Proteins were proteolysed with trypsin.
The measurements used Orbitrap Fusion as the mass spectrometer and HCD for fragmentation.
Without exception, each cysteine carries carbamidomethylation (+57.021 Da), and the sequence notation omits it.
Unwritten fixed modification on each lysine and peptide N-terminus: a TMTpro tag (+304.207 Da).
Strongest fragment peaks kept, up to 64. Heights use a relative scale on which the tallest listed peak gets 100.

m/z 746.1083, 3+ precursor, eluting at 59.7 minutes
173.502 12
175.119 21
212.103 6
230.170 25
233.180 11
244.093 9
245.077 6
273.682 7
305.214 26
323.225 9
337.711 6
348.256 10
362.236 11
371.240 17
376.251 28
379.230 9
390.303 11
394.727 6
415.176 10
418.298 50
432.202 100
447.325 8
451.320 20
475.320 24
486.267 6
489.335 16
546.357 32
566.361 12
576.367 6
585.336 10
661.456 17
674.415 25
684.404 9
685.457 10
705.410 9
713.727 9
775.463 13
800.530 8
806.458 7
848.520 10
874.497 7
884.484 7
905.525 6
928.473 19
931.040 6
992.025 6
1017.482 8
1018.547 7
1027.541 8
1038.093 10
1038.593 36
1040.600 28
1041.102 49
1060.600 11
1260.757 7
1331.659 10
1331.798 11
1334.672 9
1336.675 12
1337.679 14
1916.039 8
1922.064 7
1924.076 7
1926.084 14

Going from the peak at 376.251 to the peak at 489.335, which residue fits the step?
Difference 113.084, in line with leucine or isoleucine (L/I) (residue mass 113.084).

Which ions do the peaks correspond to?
{"305.214": "intact tag", "348.256": "a1", "376.251": "b1", "451.320": "y1", "489.335": "b2", "566.361": "y7(2+)", "576.367": "b3", "661.456": "y3", "705.410": "b4", "800.530": "y4-NH3", "806.458": "b5", "874.497": "y13(2+)", "905.525": "b6", "931.040": "y14(2+)", "1260.757": "y8", "1331.798": "y9"}

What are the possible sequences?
{"ALSETVAEQSVRPLK": "99%"}

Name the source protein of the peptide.
RCG37902 (Lrrc8b, A6K5Q4), residues 168 to 182.

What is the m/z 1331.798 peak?
m/z 1331.798 represents y9, namely the last 9 residues (AEQSVRPLK), charge 1+.

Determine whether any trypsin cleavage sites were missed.
No missed cleavages.